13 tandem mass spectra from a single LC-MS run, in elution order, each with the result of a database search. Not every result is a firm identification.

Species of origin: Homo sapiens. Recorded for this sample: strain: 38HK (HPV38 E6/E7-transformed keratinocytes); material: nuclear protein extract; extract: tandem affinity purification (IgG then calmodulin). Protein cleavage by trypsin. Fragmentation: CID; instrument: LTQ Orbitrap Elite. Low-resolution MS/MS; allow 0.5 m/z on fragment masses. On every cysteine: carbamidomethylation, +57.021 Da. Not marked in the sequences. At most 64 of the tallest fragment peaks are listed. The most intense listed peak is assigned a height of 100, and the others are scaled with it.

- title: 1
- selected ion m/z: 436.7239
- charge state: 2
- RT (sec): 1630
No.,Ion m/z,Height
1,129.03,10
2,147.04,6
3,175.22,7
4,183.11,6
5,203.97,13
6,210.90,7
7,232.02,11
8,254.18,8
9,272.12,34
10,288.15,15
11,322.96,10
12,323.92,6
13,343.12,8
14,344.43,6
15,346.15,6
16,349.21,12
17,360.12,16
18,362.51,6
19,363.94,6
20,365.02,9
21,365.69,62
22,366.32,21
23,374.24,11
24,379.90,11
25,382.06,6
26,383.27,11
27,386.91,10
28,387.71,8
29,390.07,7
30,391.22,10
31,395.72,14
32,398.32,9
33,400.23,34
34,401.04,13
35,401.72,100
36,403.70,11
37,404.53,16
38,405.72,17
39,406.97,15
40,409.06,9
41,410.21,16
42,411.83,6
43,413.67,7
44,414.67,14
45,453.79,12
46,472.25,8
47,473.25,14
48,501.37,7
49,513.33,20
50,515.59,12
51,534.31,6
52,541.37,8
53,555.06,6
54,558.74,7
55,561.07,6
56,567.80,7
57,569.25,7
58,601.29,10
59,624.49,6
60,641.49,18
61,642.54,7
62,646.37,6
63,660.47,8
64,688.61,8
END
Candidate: CAQLQPR (0.98)
Share of listed intensity explained: 23%
From protein: Protein Hook homolog 2 (HOOK2, Q96ED9)
Order not fixed by the main ion series: C1-A2
Fragment annotation:
ion	m/z
y1	175.22
y2	272.12
y3	400.23
y4	513.33
y5	641.49
b2	232.02
b3	360.12
b4	473.25
b5	601.29
y2-H2O	254.18
b3-NH3	343.12
y5 iso1	642.54

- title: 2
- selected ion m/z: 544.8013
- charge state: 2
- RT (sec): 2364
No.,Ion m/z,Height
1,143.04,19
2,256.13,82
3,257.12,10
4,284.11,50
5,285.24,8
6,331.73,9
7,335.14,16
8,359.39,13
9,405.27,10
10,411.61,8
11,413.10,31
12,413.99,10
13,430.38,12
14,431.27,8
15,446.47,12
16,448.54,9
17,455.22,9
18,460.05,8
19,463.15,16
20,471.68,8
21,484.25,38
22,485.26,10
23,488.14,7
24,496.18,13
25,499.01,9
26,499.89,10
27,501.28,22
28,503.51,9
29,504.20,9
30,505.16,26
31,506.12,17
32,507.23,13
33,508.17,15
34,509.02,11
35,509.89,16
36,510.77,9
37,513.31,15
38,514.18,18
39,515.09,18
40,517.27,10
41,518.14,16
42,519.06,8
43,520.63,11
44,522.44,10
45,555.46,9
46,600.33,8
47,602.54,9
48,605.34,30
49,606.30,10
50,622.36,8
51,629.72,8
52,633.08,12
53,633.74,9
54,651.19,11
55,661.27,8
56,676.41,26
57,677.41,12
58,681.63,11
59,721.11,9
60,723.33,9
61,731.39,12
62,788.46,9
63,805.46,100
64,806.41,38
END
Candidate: no peptide assigned

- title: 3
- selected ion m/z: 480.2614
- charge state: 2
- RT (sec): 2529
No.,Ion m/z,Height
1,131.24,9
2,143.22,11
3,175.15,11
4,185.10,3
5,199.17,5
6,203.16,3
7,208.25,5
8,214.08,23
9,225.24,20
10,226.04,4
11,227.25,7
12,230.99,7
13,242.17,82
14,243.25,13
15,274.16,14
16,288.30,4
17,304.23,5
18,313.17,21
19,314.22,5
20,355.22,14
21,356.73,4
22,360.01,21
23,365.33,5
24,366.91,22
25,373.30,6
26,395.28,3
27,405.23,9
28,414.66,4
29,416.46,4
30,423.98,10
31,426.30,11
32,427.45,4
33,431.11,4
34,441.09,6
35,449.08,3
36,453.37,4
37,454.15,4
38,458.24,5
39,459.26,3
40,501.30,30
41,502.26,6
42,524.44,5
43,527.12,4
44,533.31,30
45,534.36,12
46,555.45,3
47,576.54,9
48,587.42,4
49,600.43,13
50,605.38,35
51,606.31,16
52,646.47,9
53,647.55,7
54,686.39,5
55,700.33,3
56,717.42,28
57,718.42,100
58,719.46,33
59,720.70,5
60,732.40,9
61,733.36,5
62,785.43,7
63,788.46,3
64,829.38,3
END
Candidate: LQLEATER (0.80)
Fragment annotation:
ion	m/z
y1	175.15
y2	304.23
y3	405.23
y5	605.38
y6	718.42
y6^2+	360.01
y7^2+	423.98
b2	242.17
b3	355.22
b5	555.45
b7	785.43
y4-H2O	458.24
y6-H2O	700.33
y7-NH3	829.38
b2-NH3	225.24
a2	214.08
y5 iso1	606.31
y6 iso1	719.46

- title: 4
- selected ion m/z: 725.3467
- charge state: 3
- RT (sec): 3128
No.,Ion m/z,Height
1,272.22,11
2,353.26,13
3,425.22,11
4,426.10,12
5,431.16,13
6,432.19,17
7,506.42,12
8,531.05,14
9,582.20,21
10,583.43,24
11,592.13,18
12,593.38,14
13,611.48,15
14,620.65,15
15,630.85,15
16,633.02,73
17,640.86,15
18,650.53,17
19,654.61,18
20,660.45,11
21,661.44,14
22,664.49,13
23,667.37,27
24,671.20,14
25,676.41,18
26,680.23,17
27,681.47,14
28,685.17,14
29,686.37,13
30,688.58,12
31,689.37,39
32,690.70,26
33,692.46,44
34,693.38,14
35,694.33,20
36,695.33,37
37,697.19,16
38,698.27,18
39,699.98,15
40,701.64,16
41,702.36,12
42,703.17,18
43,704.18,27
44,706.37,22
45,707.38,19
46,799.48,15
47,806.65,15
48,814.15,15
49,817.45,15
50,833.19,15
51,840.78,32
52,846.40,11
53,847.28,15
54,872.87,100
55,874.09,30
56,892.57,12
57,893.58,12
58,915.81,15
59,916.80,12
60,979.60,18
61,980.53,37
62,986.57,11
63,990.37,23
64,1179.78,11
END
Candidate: no reliable match

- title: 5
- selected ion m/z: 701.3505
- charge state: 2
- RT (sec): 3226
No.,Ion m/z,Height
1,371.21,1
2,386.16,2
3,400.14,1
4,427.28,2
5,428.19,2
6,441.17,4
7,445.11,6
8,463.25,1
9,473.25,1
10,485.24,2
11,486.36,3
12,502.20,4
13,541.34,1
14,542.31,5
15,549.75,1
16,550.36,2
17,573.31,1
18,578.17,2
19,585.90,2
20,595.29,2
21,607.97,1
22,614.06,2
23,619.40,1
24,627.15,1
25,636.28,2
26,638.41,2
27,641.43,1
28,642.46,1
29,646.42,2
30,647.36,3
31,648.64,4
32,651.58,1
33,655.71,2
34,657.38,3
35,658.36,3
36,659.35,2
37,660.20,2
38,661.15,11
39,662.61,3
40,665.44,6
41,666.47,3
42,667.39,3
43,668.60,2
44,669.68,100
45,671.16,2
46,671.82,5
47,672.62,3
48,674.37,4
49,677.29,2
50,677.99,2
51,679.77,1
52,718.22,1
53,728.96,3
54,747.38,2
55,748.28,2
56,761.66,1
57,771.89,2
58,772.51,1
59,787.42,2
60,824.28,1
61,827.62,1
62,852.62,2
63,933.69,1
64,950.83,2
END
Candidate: no reliable match

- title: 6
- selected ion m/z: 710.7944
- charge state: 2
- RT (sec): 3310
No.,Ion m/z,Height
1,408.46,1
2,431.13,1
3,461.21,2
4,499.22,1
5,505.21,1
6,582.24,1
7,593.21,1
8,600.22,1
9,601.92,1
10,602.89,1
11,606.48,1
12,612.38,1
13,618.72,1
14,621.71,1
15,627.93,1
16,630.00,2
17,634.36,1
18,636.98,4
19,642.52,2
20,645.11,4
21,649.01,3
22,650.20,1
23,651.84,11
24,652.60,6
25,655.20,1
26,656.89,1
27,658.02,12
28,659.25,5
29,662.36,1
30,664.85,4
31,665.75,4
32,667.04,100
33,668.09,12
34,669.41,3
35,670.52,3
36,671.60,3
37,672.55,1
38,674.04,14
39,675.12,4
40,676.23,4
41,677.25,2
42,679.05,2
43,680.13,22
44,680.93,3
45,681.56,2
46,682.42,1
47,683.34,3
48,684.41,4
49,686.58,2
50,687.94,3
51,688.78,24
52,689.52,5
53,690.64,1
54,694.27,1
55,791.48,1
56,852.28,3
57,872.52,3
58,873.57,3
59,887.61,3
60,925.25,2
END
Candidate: unidentified

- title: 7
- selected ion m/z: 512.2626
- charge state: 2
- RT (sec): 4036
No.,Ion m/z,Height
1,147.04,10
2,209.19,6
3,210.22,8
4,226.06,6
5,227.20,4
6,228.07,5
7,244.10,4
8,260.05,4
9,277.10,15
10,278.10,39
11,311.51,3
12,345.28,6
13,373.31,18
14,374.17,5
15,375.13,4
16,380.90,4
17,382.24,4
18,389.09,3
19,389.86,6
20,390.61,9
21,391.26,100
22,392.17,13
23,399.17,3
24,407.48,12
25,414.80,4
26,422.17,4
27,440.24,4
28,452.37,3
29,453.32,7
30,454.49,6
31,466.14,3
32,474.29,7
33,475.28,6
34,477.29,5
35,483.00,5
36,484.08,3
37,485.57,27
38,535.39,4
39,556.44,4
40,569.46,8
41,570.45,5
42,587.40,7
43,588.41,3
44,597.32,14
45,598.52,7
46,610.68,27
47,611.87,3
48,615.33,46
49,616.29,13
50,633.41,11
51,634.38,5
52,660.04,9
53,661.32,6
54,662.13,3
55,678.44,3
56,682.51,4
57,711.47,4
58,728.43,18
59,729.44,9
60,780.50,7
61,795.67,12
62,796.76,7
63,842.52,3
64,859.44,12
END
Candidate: ENFEILMK (0.98)
Share of listed intensity explained: 44%
From protein: Tumor protein p73 (TP73, O15350)
Order not fixed by the main ion series: E1-N2, F3-L6
Fragment annotation:
ion	m/z
y1	147.04
y2	278.10
y6	780.50
y6^2+	390.61
b2	244.10
b2-H2O	226.06
b5-H2O	615.33
b6-H2O	728.43
b7-H2O	859.44
y3-H2O or b3-H2O	373.31
y3 or b3	391.26
y5 or b5	633.41

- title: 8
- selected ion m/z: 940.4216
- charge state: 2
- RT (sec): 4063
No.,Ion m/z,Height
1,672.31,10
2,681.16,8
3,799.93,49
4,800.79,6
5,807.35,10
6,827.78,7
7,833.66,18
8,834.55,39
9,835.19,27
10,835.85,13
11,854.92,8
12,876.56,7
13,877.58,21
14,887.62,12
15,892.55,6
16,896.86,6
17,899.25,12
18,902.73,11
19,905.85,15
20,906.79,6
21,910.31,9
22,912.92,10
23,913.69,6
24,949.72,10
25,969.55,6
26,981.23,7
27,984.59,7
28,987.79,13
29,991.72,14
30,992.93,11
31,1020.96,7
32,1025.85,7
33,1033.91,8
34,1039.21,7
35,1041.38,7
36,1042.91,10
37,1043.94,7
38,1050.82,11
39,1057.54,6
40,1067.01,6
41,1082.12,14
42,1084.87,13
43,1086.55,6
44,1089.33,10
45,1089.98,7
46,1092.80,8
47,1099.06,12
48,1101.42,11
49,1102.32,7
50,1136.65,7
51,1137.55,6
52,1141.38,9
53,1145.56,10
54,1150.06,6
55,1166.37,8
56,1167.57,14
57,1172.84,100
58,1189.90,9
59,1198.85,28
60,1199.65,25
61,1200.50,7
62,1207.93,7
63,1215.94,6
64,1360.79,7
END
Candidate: not identified

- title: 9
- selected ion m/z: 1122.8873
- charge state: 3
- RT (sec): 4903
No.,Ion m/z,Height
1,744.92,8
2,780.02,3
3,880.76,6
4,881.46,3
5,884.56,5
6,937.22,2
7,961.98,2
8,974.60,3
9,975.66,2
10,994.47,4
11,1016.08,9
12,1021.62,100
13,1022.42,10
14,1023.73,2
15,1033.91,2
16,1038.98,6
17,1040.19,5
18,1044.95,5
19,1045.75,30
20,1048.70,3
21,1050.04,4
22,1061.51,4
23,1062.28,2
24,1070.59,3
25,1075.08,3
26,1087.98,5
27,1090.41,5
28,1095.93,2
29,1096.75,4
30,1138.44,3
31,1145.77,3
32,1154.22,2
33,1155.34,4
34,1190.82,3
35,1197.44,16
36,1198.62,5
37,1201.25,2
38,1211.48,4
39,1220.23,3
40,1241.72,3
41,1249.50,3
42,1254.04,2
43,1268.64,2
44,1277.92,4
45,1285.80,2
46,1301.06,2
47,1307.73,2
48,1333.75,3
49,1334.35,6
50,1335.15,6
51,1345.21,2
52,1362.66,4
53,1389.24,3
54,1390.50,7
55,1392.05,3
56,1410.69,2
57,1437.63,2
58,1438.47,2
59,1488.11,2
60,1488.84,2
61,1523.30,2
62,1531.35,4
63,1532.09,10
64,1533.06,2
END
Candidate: FSAPGQLCISMTSNLGGSAPISAASATSLGHFTK (0.90)
Share of listed intensity explained: 44%
From protein: Serine/threonine-protein kinase WNK1 (WNK1, Q9H4A3)
Order not fixed by the main ion series: F1-A3, P4-I9, M11-I21, S22-K34
Fragment annotation:
ion	m/z
y25^2+	1197.44
y31^2+	1531.35
y31^3+	1021.62
b9	974.60
b10	1061.51
b21^2+	1045.75
b13-H2O	1362.66
b9 iso1	975.66

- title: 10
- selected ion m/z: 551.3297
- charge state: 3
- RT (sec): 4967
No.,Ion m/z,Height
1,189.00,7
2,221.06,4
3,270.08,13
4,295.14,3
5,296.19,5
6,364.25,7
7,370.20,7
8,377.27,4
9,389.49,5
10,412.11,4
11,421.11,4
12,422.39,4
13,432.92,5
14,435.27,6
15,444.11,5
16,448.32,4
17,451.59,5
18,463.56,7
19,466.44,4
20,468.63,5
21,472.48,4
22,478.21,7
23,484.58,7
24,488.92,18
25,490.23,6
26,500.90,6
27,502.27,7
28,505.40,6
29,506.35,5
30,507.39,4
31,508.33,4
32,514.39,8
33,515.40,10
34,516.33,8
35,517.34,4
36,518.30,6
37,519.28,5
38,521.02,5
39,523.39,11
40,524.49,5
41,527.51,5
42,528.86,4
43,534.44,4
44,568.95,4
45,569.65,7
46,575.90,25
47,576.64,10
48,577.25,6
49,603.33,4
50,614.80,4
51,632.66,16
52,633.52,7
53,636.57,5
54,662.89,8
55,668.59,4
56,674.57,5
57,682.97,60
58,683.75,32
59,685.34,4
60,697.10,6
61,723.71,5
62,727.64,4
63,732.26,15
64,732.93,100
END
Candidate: no peptide assigned

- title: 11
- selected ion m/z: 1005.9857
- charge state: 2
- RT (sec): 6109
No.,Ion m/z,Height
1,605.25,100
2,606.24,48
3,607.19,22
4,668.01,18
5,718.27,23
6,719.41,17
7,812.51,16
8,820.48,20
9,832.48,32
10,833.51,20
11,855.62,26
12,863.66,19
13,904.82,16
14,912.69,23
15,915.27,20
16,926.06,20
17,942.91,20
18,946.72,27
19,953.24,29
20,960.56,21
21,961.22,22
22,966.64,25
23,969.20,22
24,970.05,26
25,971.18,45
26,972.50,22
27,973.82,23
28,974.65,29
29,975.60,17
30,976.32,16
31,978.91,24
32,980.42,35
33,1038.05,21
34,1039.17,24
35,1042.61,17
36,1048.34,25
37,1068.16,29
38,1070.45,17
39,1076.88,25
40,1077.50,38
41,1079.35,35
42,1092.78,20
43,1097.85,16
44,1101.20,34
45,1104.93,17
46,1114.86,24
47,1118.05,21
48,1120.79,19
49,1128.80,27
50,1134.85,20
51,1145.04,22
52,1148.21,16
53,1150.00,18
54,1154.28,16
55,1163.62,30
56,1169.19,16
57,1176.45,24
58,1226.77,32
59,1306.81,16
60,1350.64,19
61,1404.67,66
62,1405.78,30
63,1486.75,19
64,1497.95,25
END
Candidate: unknown

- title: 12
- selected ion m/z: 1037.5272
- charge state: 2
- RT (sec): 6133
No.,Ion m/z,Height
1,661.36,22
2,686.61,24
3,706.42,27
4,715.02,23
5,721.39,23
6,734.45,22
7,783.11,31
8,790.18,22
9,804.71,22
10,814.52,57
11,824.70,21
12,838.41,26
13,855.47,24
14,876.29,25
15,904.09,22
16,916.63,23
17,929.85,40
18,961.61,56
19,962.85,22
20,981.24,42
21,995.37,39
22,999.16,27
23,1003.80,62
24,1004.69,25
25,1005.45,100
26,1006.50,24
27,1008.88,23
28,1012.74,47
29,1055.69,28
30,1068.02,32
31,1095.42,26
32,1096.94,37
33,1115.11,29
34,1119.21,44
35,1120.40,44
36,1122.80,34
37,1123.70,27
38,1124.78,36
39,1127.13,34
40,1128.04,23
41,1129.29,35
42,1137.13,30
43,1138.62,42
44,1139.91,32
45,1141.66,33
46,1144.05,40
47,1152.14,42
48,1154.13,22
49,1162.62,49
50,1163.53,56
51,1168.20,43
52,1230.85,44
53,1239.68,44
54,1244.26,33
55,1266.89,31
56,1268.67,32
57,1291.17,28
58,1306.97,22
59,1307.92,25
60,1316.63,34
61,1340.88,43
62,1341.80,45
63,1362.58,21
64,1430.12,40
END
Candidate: SELGSFITDYFQNQLLAK (0.90)
Share of listed intensity explained: 16%
From protein: Proline-rich protein 5-like (PRR5L, Q6MZQ0)
Order not fixed by the main ion series: S1-I7, N13-K18
Fragment annotation:
ion	m/z
y6	686.61
y7	814.52
y8	961.61
y9	1124.78
y10	1239.68
y11	1340.88
b7	734.45
a7	706.42
y11 iso1	1341.80

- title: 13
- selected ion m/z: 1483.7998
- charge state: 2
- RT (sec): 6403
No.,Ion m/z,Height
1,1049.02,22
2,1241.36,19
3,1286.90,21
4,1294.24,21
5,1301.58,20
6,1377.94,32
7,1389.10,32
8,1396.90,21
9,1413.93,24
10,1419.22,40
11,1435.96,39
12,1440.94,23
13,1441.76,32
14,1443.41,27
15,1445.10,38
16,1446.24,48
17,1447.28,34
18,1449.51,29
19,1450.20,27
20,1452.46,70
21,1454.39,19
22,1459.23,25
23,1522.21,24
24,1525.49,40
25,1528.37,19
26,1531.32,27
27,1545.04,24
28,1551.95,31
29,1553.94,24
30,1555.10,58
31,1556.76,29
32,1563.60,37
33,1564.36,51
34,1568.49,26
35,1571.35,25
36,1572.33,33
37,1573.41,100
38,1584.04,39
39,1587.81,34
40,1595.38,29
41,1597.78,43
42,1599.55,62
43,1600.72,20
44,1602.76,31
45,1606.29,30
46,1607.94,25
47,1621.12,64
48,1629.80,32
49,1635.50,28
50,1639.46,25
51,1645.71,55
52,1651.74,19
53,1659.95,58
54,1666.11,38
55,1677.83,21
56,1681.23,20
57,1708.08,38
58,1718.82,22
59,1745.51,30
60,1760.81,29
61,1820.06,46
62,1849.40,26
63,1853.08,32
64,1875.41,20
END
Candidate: no confident match